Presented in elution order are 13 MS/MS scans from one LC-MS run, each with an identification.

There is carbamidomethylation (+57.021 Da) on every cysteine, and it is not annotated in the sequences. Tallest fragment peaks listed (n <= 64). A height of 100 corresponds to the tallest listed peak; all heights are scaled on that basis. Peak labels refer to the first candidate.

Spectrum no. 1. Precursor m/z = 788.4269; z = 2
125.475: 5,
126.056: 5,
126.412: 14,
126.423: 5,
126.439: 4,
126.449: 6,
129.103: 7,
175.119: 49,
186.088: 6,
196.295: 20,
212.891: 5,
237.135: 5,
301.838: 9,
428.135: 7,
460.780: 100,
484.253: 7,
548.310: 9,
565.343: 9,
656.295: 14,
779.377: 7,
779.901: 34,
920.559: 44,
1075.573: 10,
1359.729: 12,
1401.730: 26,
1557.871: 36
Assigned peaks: y1 = 175.119, y8 = 920.559, y8^2+ = 460.780, b3 = 186.088, b6 = 484.253, b8 = 656.295, b15 = 1401.730, y4-NH3 = 548.310, y10-NH3 = 1075.573, p-NH3^2+ = 779.901
Putative IDs: {"GGAANIGDAGVKPHRR": "very likely"}
Molecular formula: C65H110N26O20; Monoisotopic mass: 1574.8390 Da; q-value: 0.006; Organism: Sordaria macrospora

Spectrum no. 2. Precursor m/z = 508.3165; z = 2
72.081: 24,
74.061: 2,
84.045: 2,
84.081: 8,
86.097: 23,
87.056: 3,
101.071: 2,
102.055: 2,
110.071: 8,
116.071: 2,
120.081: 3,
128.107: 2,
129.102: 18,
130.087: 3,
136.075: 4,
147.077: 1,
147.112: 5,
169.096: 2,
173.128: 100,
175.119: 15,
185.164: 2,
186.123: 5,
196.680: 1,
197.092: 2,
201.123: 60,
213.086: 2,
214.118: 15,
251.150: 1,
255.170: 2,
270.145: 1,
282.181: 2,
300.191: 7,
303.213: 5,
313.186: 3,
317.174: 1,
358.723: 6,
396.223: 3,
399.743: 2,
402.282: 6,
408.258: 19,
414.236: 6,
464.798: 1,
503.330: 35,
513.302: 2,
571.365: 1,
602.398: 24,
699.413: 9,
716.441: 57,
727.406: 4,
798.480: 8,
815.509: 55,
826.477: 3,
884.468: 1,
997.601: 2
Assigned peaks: y1 = 175.119, y2 = 303.213, y3 = 402.282, y4 = 503.330, y5 = 602.398, y6 = 716.441, y6^2+ = 358.723, y7 = 815.509, y7^2+ = 408.258, y8^2+ = 464.798, b2 = 201.123, b3 = 300.191, b4 = 414.236, b5 = 513.302, y6-NH3 = 699.413, y7-NH3 = 798.480, y7-NH3^2+ = 399.743, b3-H2O = 282.181, b4-H2O = 396.223, a2 = 173.128, internal-VN-CO = 186.123, internal-VN = 214.118, internal-VNV = 313.186, immonium V = 72.081, immonium T = 74.061, immonium K-NH3 = 84.081, immonium L/I = 86.097, immonium N = 87.056
Putative IDs: {"SIVNVTVKR": "near certain"}
Molecular formula: C44H82N14O13; Monoisotopic mass: 1014.6186 Da; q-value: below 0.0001; Organism: Sordaria macrospora

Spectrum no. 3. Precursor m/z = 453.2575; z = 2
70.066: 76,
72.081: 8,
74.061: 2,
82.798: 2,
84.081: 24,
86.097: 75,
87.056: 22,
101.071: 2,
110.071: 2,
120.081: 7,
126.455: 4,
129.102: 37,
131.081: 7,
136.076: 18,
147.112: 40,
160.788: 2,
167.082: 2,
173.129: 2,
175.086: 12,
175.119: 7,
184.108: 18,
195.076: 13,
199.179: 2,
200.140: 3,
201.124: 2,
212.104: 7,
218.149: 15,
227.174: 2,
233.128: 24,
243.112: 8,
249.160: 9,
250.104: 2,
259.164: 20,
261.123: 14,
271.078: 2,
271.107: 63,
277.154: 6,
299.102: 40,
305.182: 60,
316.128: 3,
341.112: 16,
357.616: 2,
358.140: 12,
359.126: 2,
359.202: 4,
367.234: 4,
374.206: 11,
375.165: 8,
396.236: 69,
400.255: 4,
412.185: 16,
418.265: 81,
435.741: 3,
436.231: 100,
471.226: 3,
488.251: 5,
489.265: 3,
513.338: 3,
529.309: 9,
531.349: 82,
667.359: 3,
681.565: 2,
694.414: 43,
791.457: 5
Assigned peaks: y1 = 147.112, y2 = 218.149, y3 = 305.182, y4 = 418.265, y5 = 531.349, y6 = 694.414, y7 = 791.457, y7^2+ = 396.236, b2 = 212.104, b3 = 375.165, b4 = 488.251, y1-H2O = 129.102, y2-H2O = 200.140, y2-NH3 = 201.124, y4-H2O = 400.255, y5-H2O = 513.338, b2-NH3 = 195.076, b3-NH3 = 358.140, b4-NH3 = 471.226, a1 = 87.056, a2 = 184.108, internal-LL-CO = 199.179, internal-LL = 227.174, internal-PY-CO = 233.128, internal-YL-CO = 249.160, internal-PY = 261.123, internal-YL = 277.154, internal-PYL = 374.206, immonium P = 70.066, immonium K-NH3 = 84.081, immonium L/I = 86.097, immonium Y = 136.076
Putative IDs: {"NPYLLSAK": "near certain"}
Molecular formula: C42H68N10O12; Monoisotopic mass: 904.5018 Da; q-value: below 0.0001; Organism: Sordaria macrospora

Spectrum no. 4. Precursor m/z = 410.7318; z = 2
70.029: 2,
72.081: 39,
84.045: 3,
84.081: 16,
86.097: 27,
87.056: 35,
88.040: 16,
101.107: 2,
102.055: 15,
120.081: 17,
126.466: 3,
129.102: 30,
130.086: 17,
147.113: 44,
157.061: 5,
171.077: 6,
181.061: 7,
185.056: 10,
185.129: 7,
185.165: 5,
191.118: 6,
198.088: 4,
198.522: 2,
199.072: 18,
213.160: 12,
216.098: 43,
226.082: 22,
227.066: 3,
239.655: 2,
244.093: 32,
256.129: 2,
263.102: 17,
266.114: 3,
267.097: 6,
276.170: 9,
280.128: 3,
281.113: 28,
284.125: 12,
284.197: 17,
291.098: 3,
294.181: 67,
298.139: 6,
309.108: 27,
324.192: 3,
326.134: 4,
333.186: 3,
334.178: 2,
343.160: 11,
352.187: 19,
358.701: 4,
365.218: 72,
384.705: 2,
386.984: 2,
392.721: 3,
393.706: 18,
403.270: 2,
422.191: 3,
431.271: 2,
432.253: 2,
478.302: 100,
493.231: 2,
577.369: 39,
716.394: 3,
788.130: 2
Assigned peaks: y1 = 147.113, y2 = 294.181, y3 = 365.218, y4 = 478.302, y4^2+ = 239.655, y5 = 577.369, b2 = 244.093, b3 = 343.160, y1-H2O = 129.102, y1-NH3 = 130.086, y2-H2O = 276.170, b2-H2O = 226.082, b2-NH3 = 227.066, b3-NH3 = 326.134, a1 = 87.056, a2 = 216.098, internal-LA = 185.129, internal-VL-CO = 185.165, internal-VL = 213.160, internal-VLA = 284.197, immonium V = 72.081, immonium E-H2O = 84.045, immonium K-NH3 = 84.081, immonium L/I = 86.097, immonium K = 101.107, immonium E = 102.055, immonium F = 120.081
Putative IDs: {"NEVLAFK": "near certain"}
Molecular formula: C38H61N9O11; Monoisotopic mass: 819.4491 Da; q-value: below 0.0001; Organism: Sordaria macrospora

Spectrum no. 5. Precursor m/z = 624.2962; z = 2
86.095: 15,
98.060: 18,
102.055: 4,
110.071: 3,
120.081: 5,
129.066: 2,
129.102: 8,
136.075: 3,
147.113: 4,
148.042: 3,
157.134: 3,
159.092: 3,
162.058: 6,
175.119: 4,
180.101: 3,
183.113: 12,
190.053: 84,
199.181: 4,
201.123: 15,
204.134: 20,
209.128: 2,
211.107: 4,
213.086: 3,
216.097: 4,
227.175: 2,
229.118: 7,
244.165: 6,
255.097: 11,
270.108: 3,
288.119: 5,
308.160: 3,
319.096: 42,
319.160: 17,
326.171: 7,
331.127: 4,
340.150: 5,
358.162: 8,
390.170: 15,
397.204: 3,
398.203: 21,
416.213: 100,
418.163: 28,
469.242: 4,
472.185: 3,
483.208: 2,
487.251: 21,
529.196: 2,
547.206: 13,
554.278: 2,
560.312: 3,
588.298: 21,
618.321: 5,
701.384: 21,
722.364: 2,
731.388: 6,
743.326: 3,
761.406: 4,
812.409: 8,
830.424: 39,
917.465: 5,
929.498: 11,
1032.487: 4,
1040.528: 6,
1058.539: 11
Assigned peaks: y1 = 147.113, y5 = 618.321, y6 = 731.388, y7 = 917.465, y8 = 1032.487, b2 = 216.097, b3 = 331.127, y1-H2O = 129.102, immonium L/I = 86.095, immonium E = 102.055, immonium W = 159.092
Putative IDs: {"TNDWLDNELK": "very likely"}
Molecular formula: C54H82N14O20; Monoisotopic mass: 1246.5830 Da; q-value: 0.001; Organism: Sordaria macrospora

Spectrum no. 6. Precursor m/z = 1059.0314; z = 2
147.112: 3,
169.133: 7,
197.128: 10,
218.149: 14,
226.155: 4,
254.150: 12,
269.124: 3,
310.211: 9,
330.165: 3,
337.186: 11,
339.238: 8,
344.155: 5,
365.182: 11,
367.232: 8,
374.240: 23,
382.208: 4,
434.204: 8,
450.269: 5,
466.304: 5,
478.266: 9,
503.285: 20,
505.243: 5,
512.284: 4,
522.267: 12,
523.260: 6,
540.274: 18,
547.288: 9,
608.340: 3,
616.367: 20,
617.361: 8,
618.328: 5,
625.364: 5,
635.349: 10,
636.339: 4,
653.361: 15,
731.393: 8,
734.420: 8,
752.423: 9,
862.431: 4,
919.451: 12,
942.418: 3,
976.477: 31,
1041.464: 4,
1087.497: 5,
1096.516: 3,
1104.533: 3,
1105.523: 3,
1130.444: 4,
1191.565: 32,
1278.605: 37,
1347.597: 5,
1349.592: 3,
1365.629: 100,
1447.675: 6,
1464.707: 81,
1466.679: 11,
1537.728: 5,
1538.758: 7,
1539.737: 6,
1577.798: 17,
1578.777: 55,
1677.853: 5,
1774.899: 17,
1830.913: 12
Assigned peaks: y1 = 147.112, y2 = 218.149, y4 = 374.240, y5 = 503.285, y6 = 616.367, y7 = 731.393, y8 = 862.431, y9 = 919.451, y10 = 976.477, y11 = 1104.533, y12 = 1191.565, y13 = 1278.605, y14 = 1365.629, y15 = 1464.707, y16 = 1577.798, y19 = 1830.913, b4 = 344.155, b6 = 540.274, b7 = 653.361, b8 = 752.423, y11-NH3 = 1087.497, y14-H2O = 1347.597, y15-NH3 = 1447.675, b3-H2O = 269.124, b6-H2O = 522.267, b6-NH3 = 523.260, b7-H2O = 635.349, b7-NH3 = 636.339, b8-H2O = 734.420, a6 = 512.284, a7 = 625.364, internal-PV-CO = 169.133, internal-PV = 197.128, internal-GPV = 254.150, internal-PVI = 310.211, internal-GPVI = 367.232, internal-QGPV = 382.208
Putative IDs: {"ASQGPVIVSSSQGGMDIEGVAK": "near certain"}
Molecular formula: C88H149N25O33S; Monoisotopic mass: 2116.0470 Da; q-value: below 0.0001; Organism: Sordaria macrospora

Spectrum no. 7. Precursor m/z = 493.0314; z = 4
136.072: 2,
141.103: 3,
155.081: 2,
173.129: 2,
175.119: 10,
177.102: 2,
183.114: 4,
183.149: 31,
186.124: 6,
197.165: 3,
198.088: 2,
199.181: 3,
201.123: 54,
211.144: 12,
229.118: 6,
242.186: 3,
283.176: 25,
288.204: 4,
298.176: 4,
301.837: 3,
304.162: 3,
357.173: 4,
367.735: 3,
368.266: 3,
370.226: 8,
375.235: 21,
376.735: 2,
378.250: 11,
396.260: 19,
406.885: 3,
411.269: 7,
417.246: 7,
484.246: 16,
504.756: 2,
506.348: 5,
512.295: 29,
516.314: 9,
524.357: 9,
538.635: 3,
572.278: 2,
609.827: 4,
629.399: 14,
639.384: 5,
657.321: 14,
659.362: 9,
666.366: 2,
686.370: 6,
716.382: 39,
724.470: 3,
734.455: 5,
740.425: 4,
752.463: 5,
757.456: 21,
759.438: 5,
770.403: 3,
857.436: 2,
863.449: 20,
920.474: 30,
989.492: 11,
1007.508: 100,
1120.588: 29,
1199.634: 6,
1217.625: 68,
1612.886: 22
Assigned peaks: y1 = 175.119, y2 = 288.204, y3 = 375.235, y4 = 512.295, y5 = 659.362, y6 = 716.382, y7 = 863.449, y8 = 920.474, y9 = 1007.508, y10 = 1120.588, y11 = 1217.625, y15 = 1612.886, b2 = 229.118, b6 = 639.384, b7 = 752.463, b7^2+ = 376.735, y9-H2O = 989.492, y11-H2O = 1199.634, b7-H2O = 734.455, b7-H2O^2+ = 367.735, b10-H2O^2+ = 516.314, a2 = 201.123, a7 = 724.470, internal-PG = 155.081, internal-LP-CO = 183.149, internal-GK = 186.124, internal-LP = 211.144, internal-LK = 242.186, internal-KPG = 283.176, internal-PLS = 298.176, internal-LKPG = 396.260, internal-KPGK = 411.269
Putative IDs: {"DLKPGKLPLSGFGFHSLR": "near certain"}
Molecular formula: C92H145N25O23; Monoisotopic mass: 1968.0945 Da; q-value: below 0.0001; Organism: Sordaria macrospora

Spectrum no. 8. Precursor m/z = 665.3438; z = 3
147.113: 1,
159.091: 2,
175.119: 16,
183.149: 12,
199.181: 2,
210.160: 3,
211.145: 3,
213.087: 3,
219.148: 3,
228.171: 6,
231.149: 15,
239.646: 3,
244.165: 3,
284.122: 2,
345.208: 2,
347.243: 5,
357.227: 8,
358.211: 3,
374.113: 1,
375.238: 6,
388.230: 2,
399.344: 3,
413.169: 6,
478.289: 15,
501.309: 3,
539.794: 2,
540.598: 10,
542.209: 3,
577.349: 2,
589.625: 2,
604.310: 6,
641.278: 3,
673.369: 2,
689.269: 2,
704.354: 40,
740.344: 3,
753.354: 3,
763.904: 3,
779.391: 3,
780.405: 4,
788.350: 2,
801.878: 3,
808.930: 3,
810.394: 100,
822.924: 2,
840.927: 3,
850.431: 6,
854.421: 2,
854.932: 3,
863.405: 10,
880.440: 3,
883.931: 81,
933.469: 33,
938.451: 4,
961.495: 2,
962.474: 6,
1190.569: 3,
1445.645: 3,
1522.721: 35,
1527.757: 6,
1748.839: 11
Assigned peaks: y1 = 175.119, y3 = 478.289, y3^2+ = 239.646, y5 = 779.391, y6 = 880.440, y8^2+ = 539.794, y9^2+ = 604.310, y11^2+ = 704.354, y12 = 1522.721, y13^2+ = 810.394, y13^3+ = 540.598, y14^2+ = 883.931, y14^3+ = 589.625, y15^2+ = 933.469, b2 = 228.171, b3 = 375.238, y6-NH3 = 863.405, y7-H2O = 961.495, y7-NH3 = 962.474, y12-NH3^2+ = 753.354, y13-NH3^2+ = 801.878, y14-H2O = 1748.839, b2-H2O = 210.160, b2-NH3 = 211.145, b3-H2O = 357.227, b3-NH3 = 358.211, a3 = 347.243, internal-PD = 213.087, internal-PDA = 284.122, internal-PDAE = 413.169, internal-PDAEE = 542.209, internal-PDAEEV = 641.278, immonium W = 159.091
Putative IDs: {"KVFPDAEEVVTWDFRR": "near certain"}
Molecular formula: C92H136N24O26; Monoisotopic mass: 1993.0058 Da; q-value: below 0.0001; Organism: Sordaria macrospora

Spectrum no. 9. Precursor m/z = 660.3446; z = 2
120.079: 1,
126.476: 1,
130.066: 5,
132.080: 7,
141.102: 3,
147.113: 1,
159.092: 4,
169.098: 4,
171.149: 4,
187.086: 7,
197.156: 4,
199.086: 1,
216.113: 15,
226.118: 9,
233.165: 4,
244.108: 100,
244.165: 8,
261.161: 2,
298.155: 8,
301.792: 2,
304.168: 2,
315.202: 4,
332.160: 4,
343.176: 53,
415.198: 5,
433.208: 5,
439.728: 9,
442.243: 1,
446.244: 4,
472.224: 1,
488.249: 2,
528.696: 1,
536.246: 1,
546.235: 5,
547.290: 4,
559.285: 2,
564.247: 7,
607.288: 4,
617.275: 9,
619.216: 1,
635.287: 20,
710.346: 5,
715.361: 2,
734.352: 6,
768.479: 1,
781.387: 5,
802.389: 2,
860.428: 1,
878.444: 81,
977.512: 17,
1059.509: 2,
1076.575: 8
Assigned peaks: y1 = 147.113, y2 = 244.165, y3 = 315.202, y4 = 446.244, y5 = 547.290, y6 = 710.346, y7 = 781.387, y8 = 878.444, y8^2+ = 439.728, y9 = 977.512, y10 = 1076.575, b2 = 244.108, b3 = 343.176, b4 = 442.243, y8-H2O = 860.428, a2 = 216.113, internal-PA-CO = 141.102, internal-PA = 169.098, internal-PAY = 332.160, internal-PAYT = 433.208, internal-PAYTM = 564.247, internal-PAYTMA = 635.287, immonium W = 159.092
Putative IDs: {"GWVVPAYTMAPK": "near certain"}
Molecular formula: C63H94N14O15S; Monoisotopic mass: 1318.6744 Da; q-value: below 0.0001; Organism: Sordaria macrospora

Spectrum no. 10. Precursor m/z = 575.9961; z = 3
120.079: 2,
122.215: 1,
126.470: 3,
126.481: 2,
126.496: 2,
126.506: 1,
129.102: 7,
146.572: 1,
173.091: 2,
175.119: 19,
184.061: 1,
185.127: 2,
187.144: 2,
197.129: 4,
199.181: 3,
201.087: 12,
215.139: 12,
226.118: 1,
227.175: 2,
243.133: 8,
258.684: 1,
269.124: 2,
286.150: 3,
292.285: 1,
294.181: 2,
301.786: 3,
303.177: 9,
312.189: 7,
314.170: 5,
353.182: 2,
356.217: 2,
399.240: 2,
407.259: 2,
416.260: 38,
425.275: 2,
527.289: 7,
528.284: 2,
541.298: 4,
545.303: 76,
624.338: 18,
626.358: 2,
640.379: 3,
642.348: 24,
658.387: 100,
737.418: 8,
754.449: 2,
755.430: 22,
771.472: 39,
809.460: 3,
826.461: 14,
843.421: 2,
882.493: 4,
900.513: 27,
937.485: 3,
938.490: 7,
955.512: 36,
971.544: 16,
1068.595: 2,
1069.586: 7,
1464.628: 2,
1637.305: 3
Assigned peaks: y1 = 175.119, y2 = 303.177, y3 = 416.260, y4 = 545.303, y5 = 658.387, y6 = 771.472, y7 = 900.513, y8 = 971.544, b5 = 541.298, b6 = 642.348, b7 = 755.430, b8 = 826.461, b9 = 955.512, b10 = 1068.595, y2-NH3 = 286.150, y4-H2O = 527.289, y5-H2O = 640.379, y6-NH3 = 754.449, b6-H2O = 624.338, b7-H2O = 737.418, b9-NH3 = 938.490, internal-AE-CO = 173.091, internal-IA = 185.127, internal-LT-CO = 187.144, internal-LT-H2O = 197.129, internal-IL-CO = 199.181, internal-AE = 201.087, internal-LT = 215.139, internal-IL = 227.175, internal-EI = 243.133, internal-PLT-H2O = 294.181, internal-PLT = 312.189, internal-IAE = 314.170, internal-EIL = 356.217, internal-PLTI = 425.275
Putative IDs: {"SDKPLTIAEILELQR": "near certain"}
Molecular formula: C76H132N20O25; Monoisotopic mass: 1724.9672 Da; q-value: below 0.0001; Organism: Sordaria macrospora

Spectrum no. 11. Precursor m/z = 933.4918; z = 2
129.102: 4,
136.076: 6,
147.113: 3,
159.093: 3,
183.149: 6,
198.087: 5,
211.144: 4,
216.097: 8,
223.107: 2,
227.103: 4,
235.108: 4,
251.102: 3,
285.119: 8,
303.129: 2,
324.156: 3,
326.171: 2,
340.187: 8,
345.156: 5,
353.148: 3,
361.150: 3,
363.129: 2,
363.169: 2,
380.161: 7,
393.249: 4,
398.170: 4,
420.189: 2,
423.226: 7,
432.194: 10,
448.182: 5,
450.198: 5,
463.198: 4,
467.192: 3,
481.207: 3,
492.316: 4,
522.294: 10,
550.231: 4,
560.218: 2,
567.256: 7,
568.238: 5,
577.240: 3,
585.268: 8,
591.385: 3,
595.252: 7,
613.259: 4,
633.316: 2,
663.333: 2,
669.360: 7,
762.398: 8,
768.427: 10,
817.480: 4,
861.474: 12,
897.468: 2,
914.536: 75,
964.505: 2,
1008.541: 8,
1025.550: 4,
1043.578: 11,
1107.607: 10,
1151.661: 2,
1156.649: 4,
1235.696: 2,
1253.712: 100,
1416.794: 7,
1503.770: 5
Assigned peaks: y1 = 147.113, y3 = 393.249, y4 = 492.316, y5 = 591.385, y7 = 817.480, y8 = 914.536, y9 = 1043.578, y9^2+ = 522.294, y10 = 1156.649, y11 = 1253.712, b2 = 235.108, b3 = 363.169, b4 = 450.198, b5 = 613.259, y1-H2O = 129.102, y11-H2O = 1235.696, b3-H2O = 345.156, b5-H2O = 595.252, a5 = 585.268, internal-PI-CO = 183.149, internal-SQ-H2O = 198.087, internal-PI = 211.144, internal-SQ = 216.097, internal-SY-CO = 223.107, internal-EP = 227.103, internal-SY = 251.102, internal-SQS-H2O = 285.119, internal-SQS = 303.129, internal-EPP = 324.156, internal-PEV = 326.171, internal-PIE = 340.187, internal-PPEV = 423.226, internal-PIEPPE = 663.333, internal-PPEVVF = 669.360, immonium Y = 136.076
Putative IDs: {"FSQSYPIEPPEVVFVK": "near certain"}
Molecular formula: C90H132N18O25; Monoisotopic mass: 1864.9611 Da; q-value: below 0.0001; Organism: Sordaria macrospora

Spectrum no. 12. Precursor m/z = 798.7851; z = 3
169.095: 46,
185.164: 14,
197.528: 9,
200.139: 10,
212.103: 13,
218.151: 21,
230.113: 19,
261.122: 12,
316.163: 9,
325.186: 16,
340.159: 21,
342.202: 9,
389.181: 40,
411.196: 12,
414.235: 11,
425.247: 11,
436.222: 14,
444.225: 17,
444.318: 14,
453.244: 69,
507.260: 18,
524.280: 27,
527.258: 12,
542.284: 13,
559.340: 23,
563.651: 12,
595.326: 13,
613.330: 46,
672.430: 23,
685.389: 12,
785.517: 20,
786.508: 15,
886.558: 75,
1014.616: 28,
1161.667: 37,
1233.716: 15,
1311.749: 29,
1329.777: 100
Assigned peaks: y2 = 218.151, y4 = 444.318, y5 = 559.340, y6 = 672.430, y7 = 785.517, y8 = 886.558, y9 = 1014.616, y10 = 1161.667, y12 = 1329.777, b3 = 230.113, b5 = 414.235, b6 = 542.284, b7 = 613.330, y2-H2O = 200.139, y12-H2O = 1311.749, b3-H2O = 212.103, b4-H2O = 325.186, b6-H2O = 524.280, b7-H2O = 595.326, internal-AP = 169.095, internal-PAF = 316.163, internal-PAGN = 340.159, internal-IID = 342.202, internal-PAFQ = 444.225, internal-PAGNL = 453.244
Putative IDs: {"AASLAQAPAGNLPAFQTIIDLIAK": "near certain"}
Molecular formula: C109H180N28O32; Monoisotopic mass: 2393.3318 Da; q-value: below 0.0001; Organism: Sordaria macrospora

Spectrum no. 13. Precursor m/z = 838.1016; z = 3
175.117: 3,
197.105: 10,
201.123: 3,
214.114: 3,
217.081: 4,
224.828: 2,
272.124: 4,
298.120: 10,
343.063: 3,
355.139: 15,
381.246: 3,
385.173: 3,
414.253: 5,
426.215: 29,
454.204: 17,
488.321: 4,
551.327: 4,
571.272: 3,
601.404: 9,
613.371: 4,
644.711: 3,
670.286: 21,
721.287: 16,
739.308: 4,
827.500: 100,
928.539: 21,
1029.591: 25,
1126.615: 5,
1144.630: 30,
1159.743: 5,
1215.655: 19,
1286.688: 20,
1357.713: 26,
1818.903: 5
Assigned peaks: y1 = 175.117, y4 = 488.321, y5 = 601.404, y7 = 827.500, y7^2+ = 414.253, y8 = 928.539, y9 = 1029.591, y10 = 1144.630, y11 = 1215.655, y12 = 1286.688, y13 = 1357.713, b2 = 298.120, b3 = 355.139, b4 = 454.204, b6 = 670.286, y10-H2O = 1126.615, b7-H2O = 739.308, a4 = 426.215, internal-LS = 201.123, internal-DT = 217.081, internal-GVD = 272.124
Putative IDs: {"[-17.0265]-QWGVDTSVLSVAAADTTPELSILR": "near certain"}
Molecular formula: C111H178N28O38; Monoisotopic mass: 2511.2857 Da; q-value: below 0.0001; Organism: Sordaria macrospora

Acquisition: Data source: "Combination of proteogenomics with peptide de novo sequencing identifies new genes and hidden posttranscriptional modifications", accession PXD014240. Sample origin: Sordaria macrospora. Recorded for this sample: strain: R19027 (wild type); genotype: wild type; genome: PRJNA391581; material: mycelium; time: 7 days; medium: BMM liquid medium; method: trypsin digestion, pH 8. Enzyme: trypsin.